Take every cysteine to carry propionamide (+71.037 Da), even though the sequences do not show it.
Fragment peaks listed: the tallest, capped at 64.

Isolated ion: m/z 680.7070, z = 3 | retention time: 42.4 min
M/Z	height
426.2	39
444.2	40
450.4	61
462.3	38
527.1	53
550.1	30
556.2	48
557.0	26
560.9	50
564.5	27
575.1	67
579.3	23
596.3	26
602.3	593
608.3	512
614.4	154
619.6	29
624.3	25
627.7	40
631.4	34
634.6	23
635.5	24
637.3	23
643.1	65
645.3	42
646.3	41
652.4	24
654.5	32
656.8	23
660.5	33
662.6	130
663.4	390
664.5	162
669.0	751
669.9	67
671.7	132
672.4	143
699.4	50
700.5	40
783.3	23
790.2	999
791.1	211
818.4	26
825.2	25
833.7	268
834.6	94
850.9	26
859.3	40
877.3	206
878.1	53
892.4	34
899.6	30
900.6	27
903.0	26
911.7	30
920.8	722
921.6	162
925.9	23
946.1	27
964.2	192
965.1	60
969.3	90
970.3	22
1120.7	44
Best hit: LSSSSPNLQNIPVKTELGR 0.90
Modified residues: none; Chemical formula: C87H150N26O30; Precursor mass error: -1.0 ppm; Bonds covered: 6 of 18; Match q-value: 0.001; Neutral mass: 2039.099 Da; Order not shown by the fragments: P6-I11, P12-R19
Annotation:
790.2: y14++
920.8: y17++
833.7: y15++
877.3: y16++
964.2: y18++
614.4: y17+++
444.2: b5-H2O
462.3: b5
899.6: y8

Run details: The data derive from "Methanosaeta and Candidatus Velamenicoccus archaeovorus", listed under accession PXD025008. Conditions of this sample: run type: fraction series; organism: Methanosaeta and Candidatus Velamenicoccus archaeovorus (enrichment culture); material: cells; medium: methanogenic medium with limonene as carbon source; fraction: gel slice 01. Protease used: trypsin. Recorded with CID fragmentation (instrument: LTQ Orbitrap Velos). Low-resolution MS/MS; allow 0.5 m/z on fragment masses.